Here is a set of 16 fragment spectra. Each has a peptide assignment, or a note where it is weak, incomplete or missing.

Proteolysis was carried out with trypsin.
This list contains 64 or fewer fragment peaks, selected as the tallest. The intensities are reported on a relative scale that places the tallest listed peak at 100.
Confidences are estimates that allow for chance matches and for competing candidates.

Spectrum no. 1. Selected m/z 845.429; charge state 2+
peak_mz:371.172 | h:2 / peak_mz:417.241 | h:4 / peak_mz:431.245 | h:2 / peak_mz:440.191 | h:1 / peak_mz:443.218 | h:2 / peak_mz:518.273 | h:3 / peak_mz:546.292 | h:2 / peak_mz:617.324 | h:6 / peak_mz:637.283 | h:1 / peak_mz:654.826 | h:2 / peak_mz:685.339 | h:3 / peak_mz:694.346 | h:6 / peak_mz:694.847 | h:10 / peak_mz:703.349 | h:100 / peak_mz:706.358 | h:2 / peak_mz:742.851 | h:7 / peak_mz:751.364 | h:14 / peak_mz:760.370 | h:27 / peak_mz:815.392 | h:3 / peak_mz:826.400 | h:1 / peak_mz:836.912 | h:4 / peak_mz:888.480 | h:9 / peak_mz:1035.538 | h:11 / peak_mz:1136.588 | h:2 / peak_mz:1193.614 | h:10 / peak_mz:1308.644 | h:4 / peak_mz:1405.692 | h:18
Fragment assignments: 417.241 (y3 +ELR), 546.292 (y4 +E), 617.324 (y5 +A), 888.480 (y7 +K[Propionyl]S), 1035.538 (y8 +F), 518.273 (y8^2), 1136.588 (y9 +T), 1193.614 (y10 +G), 1308.644 (y11 +D), 654.826 (y11^2), 1405.692 (y12 +P), 703.349 (y12^2), 760.370 (y13^2 +N), 694.346 (y12-H2O^2), 694.847 (y12-NH3^2), 751.364 (y13-H2O^2), 637.283 (b7-H2O), 836.912 (prec-NH3^2)
Best hit: AVNPDGTFK[Propionyl]SAEELR - 90%
Monoisotopic mass: 1688.8370 Da

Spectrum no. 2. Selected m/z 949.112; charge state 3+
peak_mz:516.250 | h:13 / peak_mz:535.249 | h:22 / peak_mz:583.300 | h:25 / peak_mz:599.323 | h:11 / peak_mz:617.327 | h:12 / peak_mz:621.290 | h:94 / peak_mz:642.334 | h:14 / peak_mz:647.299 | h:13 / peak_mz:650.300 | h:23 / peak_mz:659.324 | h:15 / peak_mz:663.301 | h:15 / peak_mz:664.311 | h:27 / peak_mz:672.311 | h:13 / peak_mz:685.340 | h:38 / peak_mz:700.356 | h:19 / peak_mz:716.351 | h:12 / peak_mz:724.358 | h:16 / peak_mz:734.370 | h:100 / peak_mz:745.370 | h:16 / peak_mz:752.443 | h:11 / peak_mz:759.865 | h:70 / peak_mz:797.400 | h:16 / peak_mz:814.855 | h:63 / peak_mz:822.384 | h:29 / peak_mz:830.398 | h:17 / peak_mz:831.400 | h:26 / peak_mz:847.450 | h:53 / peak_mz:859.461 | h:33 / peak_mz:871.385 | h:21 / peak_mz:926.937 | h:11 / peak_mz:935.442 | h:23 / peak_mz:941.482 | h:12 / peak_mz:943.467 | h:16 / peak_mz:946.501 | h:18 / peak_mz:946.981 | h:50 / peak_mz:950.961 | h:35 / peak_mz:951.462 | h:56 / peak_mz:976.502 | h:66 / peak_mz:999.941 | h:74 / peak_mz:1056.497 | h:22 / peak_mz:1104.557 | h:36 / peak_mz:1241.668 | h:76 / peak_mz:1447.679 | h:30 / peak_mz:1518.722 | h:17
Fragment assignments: 621.290 (y5), 734.370 (y6 +I), 847.450 (y7 +I), 976.502 (y8 +E), 1104.557 (y9 +Q), 1447.679 (y12 +N[Deamidated]DL), 724.358 (y12^2), 1518.722 (y13 +A), 759.865 (y13^2), 659.324 (b6), 822.384 (b7 +Y), 664.311 (b12^2), 814.855 (b15^2 +AN[Deamidated]D), 871.385 (b16^2 +L), 999.941 (b18^2 +QE), 1056.497 (b19^2 +I), 516.250 (y4-H2O), 716.351 (y6-H2O)
Best hit: MKQAEAYGDYGLAN[Deamidated]DLQEIISEETR - 85%
Monoisotopic mass: 2844.3124 Da

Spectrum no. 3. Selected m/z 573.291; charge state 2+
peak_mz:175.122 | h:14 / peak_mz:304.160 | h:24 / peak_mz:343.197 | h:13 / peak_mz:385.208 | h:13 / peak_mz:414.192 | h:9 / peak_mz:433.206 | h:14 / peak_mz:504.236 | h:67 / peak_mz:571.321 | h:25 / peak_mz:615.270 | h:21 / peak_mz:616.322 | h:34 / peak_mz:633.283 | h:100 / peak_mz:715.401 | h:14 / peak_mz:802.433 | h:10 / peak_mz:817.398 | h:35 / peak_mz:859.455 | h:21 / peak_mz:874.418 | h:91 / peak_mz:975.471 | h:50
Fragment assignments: 175.122 (y1 +R), 304.160 (y2 +E), 433.206 (y3 +E), 504.236 (y4 +A), 633.283 (y5 +E), 817.398 (y6 +K[Propionyl]), 874.418 (y7 +G), 975.471 (y8 +T), 615.270 (y5-H2O), 343.197 (int(TGK[Propionyl])), 385.208 (int(K[Propionyl]EA))
Best hit: GLTGK[Propionyl]EAEER - 90%
Monoisotopic mass: 1144.5724 Da

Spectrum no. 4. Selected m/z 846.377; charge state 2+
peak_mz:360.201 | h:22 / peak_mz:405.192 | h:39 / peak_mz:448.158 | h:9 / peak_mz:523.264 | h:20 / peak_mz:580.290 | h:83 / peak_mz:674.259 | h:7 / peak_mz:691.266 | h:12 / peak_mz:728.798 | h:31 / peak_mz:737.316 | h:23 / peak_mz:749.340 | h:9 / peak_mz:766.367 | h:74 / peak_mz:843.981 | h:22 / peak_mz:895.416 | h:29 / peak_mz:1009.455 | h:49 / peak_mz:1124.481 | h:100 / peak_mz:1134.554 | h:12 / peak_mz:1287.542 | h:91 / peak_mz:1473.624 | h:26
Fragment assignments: 360.201 (y3 +ANR), 523.264 (y4 +Y), 580.290 (y5 +G), 766.367 (y6 +W), 895.416 (y7 +E), 1009.455 (y8 +N), 1124.481 (y9 +D), 1287.542 (y10 +Y), 1473.624 (y11 +W), 737.316 (y11^2), 405.192 (b3 +FAW), 749.340 (y6-NH3), 728.798 (y11-NH3^2)
Best hit: FAWYDNEWGYANR - 99%
Monoisotopic mass: 1690.7165 Da; Cleavage: one end was not made by the enzyme

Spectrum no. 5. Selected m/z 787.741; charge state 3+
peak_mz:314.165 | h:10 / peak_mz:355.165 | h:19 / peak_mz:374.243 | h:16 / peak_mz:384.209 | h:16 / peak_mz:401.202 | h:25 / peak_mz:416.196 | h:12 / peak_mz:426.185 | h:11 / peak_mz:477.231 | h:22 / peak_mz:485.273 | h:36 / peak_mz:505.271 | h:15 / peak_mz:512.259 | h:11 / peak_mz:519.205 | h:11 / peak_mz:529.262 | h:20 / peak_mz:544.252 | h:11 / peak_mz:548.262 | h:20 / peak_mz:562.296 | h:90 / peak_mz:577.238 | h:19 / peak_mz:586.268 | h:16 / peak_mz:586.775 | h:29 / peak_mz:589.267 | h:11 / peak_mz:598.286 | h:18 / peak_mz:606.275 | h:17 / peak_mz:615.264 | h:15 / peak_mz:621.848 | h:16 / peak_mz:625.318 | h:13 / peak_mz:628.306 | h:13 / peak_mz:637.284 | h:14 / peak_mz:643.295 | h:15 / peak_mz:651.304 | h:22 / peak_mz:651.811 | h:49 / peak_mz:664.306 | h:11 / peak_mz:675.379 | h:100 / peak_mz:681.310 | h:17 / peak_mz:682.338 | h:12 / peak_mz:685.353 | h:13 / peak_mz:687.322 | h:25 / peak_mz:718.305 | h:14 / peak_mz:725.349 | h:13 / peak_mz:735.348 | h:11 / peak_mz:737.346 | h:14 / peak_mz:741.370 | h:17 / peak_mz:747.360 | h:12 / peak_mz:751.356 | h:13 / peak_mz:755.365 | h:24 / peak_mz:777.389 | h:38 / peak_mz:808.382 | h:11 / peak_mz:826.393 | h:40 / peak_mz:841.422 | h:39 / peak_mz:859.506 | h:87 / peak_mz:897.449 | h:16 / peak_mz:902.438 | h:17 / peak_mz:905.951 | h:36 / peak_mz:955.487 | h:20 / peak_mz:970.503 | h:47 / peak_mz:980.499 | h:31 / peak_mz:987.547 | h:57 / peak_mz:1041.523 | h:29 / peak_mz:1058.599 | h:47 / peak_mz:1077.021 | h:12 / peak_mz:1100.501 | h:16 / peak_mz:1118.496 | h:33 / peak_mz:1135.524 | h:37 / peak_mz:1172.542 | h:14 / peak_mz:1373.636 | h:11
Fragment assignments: 374.243 (y3 +NIK), 505.271 (y4 +M), 562.296 (y5 +G), 675.379 (y6 +L), 859.506 (y8 +AI), 987.547 (y9 +Q), 1058.599 (y10 +A), 980.499 (y17^2), 401.202 (b4), 755.365 (b7 +PQE), 826.393 (b8 +A), 1118.496 (b10 +YE), 651.811 (b11^2 +K[Propionyl]), 1373.636 (b12 +A), 687.322 (b12^2), 751.356 (b13^2 +Q), 737.346 (b7-H2O), 808.382 (b8-H2O), 1100.501 (b10-H2O), 643.295 (b11-NH3^2), 416.196 (int(LGMN)), 477.231 (int(YEK[Propionyl])), 718.305 (int(PQEAYE))
Best hit: LADTPQEAYEK[Propionyl]AQAILGMNIK picked at isotope +1 - 45% / LADTPQEAYEK[Propionyl]AQAILGMNLK picked at isotope +1 - 45%

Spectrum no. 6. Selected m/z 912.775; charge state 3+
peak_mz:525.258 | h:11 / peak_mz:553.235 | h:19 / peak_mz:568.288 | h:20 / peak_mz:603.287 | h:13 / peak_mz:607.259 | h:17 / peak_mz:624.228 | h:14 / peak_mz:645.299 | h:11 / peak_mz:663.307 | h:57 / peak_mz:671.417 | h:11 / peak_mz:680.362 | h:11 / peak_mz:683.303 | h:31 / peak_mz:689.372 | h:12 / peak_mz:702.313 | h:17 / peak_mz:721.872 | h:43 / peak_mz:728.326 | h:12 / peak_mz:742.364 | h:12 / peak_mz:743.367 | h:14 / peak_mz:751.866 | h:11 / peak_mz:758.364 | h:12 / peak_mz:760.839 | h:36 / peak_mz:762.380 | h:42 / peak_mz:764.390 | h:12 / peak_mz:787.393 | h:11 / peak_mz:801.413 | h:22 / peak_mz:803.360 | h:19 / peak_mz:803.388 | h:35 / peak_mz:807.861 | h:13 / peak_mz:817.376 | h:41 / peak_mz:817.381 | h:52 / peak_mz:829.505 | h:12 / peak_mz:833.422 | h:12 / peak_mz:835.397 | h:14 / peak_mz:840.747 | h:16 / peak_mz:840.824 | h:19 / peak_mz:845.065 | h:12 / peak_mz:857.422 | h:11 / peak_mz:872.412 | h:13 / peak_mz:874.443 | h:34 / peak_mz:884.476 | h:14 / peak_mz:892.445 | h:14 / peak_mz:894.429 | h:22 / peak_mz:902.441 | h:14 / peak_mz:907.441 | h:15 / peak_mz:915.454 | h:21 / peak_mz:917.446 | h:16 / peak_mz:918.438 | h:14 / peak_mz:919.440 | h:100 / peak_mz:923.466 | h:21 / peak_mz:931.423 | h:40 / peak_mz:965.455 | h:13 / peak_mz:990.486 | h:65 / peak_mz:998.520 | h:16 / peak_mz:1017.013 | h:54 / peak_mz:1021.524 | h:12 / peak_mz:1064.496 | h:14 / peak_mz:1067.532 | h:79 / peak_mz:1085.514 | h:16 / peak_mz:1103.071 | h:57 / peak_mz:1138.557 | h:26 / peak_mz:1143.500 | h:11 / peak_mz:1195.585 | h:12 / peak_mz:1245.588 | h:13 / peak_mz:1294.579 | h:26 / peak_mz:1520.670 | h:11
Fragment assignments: 663.307 (y5), 762.380 (y6 +V), 990.486 (y8 +DL), 721.872 (y12^2), 1245.588 (y21^2), 965.455 (b8), 1294.579 (b11 +VDD), 1520.670 (b13 +PE), 760.839 (b13^2), 817.381 (b14^2 +L), 931.423 (b16^2 +LD), 645.299 (y5-H2O), 603.287 (b5-NH3)
Best hit: VFMNKVDMVDDPELLDLVEMEVR - 90%
Monoisotopic mass: 2735.3220 Da; Cleavage: one end was not made by the enzyme

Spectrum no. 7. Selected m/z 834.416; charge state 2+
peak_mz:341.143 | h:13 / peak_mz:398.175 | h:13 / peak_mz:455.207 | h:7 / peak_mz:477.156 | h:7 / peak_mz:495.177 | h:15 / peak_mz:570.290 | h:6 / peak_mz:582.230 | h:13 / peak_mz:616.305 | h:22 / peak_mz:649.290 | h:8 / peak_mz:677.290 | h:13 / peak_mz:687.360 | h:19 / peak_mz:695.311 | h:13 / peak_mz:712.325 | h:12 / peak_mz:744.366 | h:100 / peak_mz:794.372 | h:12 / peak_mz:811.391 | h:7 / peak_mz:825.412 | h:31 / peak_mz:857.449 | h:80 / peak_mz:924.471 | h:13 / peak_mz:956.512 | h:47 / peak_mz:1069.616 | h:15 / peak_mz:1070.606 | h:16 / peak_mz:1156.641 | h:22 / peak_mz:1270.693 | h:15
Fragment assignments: 616.305 (y5), 744.366 (y7 +GA), 857.449 (y8 +I), 956.512 (y9 +V), 1069.616 (y10 +L), 1156.641 (y11 +S), 1270.693 (y12 +N), 398.175 (b4), 712.325 (b7 +NSL), 811.391 (b8 +V), 924.471 (b9 +I), 495.177 (b5-NH3), 695.311 (b7-NH3), 794.372 (b8-NH3), 825.412 (prec-H2O^2), 341.143 (int(PQD))
Best hit: GPQDNSLVIGASQEPR - 90%
Monoisotopic mass: 1666.8275 Da; Cleavage: one end was not made by the enzyme

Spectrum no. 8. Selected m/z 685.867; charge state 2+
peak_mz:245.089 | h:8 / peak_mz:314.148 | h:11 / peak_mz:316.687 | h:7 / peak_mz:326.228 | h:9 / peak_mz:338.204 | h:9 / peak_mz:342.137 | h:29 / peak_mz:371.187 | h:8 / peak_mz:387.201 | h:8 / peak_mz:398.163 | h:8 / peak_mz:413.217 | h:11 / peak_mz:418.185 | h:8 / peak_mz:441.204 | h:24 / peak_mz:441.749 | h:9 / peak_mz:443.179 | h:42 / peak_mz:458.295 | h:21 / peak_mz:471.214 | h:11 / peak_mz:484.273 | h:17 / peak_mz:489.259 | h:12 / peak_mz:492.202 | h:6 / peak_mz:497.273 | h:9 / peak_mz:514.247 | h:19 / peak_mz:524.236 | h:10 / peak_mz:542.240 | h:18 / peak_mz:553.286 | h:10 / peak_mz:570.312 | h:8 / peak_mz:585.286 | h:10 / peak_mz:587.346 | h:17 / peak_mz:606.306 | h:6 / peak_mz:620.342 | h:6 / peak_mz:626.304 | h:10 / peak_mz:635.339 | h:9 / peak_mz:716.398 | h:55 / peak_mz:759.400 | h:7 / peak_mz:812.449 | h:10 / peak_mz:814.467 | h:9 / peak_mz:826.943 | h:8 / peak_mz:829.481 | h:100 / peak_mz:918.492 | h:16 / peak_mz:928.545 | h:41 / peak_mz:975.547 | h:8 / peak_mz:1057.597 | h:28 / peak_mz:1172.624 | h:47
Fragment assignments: 587.346 (y4), 716.398 (y5 +E), 829.481 (y6 +I), 928.545 (y7 +V), 1057.597 (y8 +E), 1172.624 (y9 +D), 635.339 (y10^2 +P), 443.179 (b4), 542.240 (b5 +V), 812.449 (y6-NH3), 524.236 (b5-H2O)
Best hit: TPDEVIEEVK[Propionyl]R - 85%
Monoisotopic mass: 1369.7089 Da

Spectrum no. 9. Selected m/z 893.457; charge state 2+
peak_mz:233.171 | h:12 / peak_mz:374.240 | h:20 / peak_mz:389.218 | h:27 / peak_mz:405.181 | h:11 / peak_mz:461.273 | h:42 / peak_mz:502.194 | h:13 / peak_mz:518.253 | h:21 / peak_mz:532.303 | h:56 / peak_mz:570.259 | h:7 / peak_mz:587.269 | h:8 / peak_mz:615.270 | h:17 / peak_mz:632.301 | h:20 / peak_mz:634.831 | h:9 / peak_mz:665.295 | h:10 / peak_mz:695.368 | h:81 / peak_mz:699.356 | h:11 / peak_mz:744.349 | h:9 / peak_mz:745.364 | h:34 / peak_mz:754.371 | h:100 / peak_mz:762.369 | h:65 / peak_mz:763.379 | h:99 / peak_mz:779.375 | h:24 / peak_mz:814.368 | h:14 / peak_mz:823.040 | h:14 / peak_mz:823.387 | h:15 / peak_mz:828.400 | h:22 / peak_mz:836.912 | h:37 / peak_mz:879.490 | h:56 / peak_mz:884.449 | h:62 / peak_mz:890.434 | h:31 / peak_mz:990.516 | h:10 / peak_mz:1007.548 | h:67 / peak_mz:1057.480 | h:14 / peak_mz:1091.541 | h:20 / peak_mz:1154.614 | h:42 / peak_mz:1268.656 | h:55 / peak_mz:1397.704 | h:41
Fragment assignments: 374.240 (y4), 461.273 (y5 +S), 532.303 (y6 +A), 695.368 (y7 +Y), 879.490 (y8 +K[Propionyl]), 1007.548 (y9 +Q), 1154.614 (y10 +F), 1268.656 (y11 +N), 634.831 (y11^2), 1397.704 (y12 +E), 699.356 (y12^2), 763.379 (y13^2 +Q), 836.912 (y14^2 +F), 389.218 (b3 +LFQ), 518.253 (b4 +E), 632.301 (b5 +N), 779.375 (b6 +F), 1091.541 (b8 +QK[Propionyl]), 990.516 (y9-NH3), 754.371 (y13-H2O^2), 828.400 (y14-NH3^2), 615.270 (b5-NH3), 884.449 (prec-H2O^2)
Best hit: LFQENFQK[Propionyl]YASGVAK - 90%
Monoisotopic mass: 1784.9097 Da

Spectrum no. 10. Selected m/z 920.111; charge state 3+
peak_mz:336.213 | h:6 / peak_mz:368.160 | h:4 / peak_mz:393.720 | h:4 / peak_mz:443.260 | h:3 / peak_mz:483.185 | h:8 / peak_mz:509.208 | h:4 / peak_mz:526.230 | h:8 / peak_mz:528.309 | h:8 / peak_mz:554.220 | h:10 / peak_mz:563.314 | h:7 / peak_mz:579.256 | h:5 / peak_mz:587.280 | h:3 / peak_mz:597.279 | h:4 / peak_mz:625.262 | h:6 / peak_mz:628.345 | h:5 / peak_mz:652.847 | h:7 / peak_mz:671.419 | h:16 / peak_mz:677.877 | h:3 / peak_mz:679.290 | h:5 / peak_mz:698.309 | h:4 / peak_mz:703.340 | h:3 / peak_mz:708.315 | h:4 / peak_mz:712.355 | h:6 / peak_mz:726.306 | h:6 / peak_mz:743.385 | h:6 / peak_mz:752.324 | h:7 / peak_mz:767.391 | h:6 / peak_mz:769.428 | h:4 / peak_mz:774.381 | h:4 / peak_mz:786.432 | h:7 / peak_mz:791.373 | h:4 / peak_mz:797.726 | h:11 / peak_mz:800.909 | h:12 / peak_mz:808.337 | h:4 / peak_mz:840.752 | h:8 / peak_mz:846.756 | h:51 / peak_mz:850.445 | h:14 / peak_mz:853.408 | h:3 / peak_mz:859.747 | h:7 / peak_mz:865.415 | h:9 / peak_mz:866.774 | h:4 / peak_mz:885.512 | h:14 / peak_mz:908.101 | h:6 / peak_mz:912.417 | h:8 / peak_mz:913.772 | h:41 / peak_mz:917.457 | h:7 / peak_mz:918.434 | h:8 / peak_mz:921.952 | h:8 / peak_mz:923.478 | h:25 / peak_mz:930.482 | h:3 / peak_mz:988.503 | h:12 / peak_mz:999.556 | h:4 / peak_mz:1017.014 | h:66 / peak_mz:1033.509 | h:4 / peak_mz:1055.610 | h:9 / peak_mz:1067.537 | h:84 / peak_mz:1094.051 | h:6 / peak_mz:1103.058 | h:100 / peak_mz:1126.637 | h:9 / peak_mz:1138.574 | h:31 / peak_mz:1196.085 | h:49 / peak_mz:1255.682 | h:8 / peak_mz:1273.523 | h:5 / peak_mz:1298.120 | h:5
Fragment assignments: 671.419 (y6), 336.213 (y6^2), 786.432 (y7 +D), 393.720 (y7^2), 885.512 (y8 +V), 443.260 (y8^2), 1055.610 (y10 +GI), 528.309 (y10^2), 1126.637 (y11 +A), 1255.682 (y12 +E), 628.345 (y12^2), 677.877 (y13^2 +V), 800.909 (y15^2 +DM), 850.445 (y16^2 +V), 988.503 (y18^2 +EF), 1017.014 (y19^2 +G), 1067.537 (y20^2 +T), 1103.058 (y21^2 +A), 1138.574 (y22^2 +A), 1196.085 (y23^2 +N[Deamidated]), 797.726 (y23^3), 1298.120 (y25^2 +GF), 368.160 (b3 +YGF), 483.185 (b4 +N[Deamidated]), 554.220 (b5 +A), 625.262 (b6 +A), 726.306 (b7 +T), 1273.523 (b12), 769.428 (y7-NH3), 1094.051 (y21-H2O^2), 698.309 (a7)
Best hit: YGFN[Deamidated]AATGEFVDMVEAGIVDPAKVTR - 99%
Monoisotopic mass: 2757.3320 Da

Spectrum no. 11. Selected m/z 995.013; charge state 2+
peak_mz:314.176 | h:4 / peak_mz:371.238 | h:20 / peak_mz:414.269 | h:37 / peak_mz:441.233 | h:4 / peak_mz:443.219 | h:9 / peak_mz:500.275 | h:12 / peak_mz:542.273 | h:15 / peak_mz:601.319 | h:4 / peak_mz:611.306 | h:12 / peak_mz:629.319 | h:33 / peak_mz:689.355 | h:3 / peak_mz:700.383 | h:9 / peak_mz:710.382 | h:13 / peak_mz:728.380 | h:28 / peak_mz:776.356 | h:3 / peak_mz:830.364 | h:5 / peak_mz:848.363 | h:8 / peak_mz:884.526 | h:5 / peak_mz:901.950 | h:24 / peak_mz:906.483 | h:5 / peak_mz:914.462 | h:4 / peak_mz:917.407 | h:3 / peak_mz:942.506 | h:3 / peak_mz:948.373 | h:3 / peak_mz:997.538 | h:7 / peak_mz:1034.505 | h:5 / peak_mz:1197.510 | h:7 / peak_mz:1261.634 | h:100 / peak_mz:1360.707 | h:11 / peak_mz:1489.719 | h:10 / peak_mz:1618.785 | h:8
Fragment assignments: 414.269 (y4), 906.483 (y8), 1261.634 (y11 +PEE), 1360.707 (y12 +V), 1489.719 (y13 +E), 1618.785 (y14 +E), 901.950 (y15^2 +K[Propionyl]), 500.275 (b4), 629.319 (b5 +E), 728.380 (b6 +V), 542.273 (b9^2 +PEE), 611.306 (b5-H2O), 710.382 (b6-H2O), 601.319 (a5), 700.383 (a6)
Best hit: SVK[Propionyl]EEVPEEDYTLPIGK - 40%

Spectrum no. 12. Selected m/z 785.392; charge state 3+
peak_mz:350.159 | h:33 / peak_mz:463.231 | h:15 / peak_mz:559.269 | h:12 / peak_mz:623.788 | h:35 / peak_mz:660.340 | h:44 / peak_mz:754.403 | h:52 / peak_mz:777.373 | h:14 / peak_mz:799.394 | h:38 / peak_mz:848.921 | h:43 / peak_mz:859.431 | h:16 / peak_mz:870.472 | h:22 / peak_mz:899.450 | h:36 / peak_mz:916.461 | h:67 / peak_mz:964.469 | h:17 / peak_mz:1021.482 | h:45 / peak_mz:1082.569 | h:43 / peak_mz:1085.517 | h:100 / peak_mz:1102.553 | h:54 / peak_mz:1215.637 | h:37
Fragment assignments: 870.472 (y6), 1082.569 (y8 +PD), 799.394 (y12^2), 848.921 (y13^2 +V), 899.450 (y14^2 +T), 1021.482 (y16^2 +DE), 1085.517 (y18^2 +GA)
Best hit: ALGADETVNYTHPDWPK[Propionyl]EVR - 30%

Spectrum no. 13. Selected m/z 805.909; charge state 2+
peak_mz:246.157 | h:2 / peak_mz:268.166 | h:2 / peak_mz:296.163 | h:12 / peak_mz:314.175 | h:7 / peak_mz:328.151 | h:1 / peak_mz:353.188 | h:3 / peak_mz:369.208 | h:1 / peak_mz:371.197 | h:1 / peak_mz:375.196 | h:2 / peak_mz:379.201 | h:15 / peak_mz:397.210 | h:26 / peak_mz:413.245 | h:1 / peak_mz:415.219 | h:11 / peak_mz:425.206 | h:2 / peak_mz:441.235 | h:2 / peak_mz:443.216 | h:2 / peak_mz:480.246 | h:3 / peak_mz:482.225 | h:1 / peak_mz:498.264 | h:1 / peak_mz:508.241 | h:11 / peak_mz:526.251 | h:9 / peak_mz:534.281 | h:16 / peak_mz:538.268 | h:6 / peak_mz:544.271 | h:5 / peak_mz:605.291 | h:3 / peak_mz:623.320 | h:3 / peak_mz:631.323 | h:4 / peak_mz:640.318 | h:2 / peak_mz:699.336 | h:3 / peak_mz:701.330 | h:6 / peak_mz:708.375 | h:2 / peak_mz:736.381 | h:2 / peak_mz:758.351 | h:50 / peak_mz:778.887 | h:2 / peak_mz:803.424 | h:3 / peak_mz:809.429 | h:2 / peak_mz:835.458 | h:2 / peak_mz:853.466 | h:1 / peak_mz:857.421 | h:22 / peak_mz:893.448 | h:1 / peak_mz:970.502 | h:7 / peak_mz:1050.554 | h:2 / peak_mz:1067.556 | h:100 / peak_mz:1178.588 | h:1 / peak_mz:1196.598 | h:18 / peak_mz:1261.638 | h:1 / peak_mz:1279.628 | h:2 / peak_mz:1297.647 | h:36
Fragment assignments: 246.157 (y2 +AR), 375.196 (y3 +E), 538.268 (y4 +Y), 701.330 (y5 +Y), 758.351 (y6 +G), 857.421 (y7 +V), 970.502 (y8 +L), 1067.556 (y9 +P), 534.281 (y9^2), 1196.598 (y10 +E), 1297.647 (y11 +T), 314.175 (b2 +EK[Propionyl]), 415.219 (b3 +T), 544.271 (b4 +E), 853.466 (b7 +PLV), 1178.588 (y10-H2O), 1279.628 (y11-H2O), 640.318 (y11-H2O^2), 296.163 (b2-H2O), 397.210 (b3-H2O), 526.251 (b4-H2O), 736.381 (b6-H2O), 835.458 (b7-H2O), 328.151 (int(TEP)), 441.235 (int(TEPL))
Best hit: EK[Propionyl]TEPLVGYYEAR - 90%
Monoisotopic mass: 1609.7988 Da

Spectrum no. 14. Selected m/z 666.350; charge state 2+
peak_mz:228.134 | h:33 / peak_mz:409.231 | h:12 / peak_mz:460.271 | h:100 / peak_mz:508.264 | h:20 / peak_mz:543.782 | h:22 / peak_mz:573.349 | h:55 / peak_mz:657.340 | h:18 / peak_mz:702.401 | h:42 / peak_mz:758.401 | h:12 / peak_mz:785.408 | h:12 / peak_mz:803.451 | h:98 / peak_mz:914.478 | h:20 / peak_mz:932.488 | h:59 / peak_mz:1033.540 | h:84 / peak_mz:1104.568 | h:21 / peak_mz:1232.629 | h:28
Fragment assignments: 460.271 (y3 +K[Propionyl]EK), 573.349 (y4 +L), 702.401 (y5 +E), 803.451 (y6 +T), 932.488 (y7 +E), 1033.540 (y8 +T), 1104.568 (y9 +A), 1232.629 (y11 +GA), 228.134 (b3 +VGA), 914.478 (y7-H2O), 508.264 (y8-H2O^2), 543.782 (y9-H2O^2), 657.340 (prec-H2O^2)
Best hit: VGAATETELK[Propionyl]EK - 85%
Monoisotopic mass: 1330.6980 Da

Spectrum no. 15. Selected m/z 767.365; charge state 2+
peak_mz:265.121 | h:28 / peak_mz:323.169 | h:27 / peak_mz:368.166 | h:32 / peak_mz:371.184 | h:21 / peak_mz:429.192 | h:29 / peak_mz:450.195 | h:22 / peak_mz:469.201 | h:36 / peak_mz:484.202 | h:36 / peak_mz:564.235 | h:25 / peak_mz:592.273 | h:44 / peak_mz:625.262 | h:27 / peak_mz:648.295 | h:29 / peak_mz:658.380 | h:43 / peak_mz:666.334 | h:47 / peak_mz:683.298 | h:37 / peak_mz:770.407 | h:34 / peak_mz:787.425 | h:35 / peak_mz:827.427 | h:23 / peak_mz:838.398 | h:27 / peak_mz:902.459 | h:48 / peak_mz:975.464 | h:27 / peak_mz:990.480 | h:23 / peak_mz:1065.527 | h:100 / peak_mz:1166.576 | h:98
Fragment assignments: 658.380 (y6), 787.425 (y7 +E), 902.459 (y8 +D), 1065.527 (y9 +Y), 1166.576 (y10 +T), 368.166 (b3 +GFY), 469.201 (b4 +T), 770.407 (y7-NH3), 265.121 (int(YT))
Best hit: GFYTYDEK[Propionyl]GNKVG - 30% / GFYTYDEKGNK[Propionyl]VG - 10%

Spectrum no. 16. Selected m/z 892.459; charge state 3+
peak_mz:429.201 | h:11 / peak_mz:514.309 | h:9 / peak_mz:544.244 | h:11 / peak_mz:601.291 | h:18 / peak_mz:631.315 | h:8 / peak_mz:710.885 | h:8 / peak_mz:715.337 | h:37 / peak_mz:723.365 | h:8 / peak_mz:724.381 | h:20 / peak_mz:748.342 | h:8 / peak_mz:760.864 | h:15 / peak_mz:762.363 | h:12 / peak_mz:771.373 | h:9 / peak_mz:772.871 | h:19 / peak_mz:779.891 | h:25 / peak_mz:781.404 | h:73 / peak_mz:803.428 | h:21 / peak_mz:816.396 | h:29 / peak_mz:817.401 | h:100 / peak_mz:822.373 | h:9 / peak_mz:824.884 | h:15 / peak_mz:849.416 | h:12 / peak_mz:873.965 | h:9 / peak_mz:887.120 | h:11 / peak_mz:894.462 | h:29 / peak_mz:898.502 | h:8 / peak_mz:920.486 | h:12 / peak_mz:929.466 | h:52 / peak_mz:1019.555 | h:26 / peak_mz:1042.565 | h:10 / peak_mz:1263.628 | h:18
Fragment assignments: 601.291 (y5), 715.337 (y6 +N), 816.396 (y7 +T), 929.466 (y8 +L), 1042.565 (y9 +L), 920.486 (b9), 1019.555 (b10 +V), 1263.628 (b12 +DE), 724.381 (b13^2 +K[Propionyl]), 817.401 (b15^2 +DA), 873.965 (b16^2 +L), 772.871 (b14-H2O^2), 429.201 (int(DEK[Propionyl]))
Best hit: LAGIEEHVAVDEK[Propionyl]DALLTNPEEAR - 40%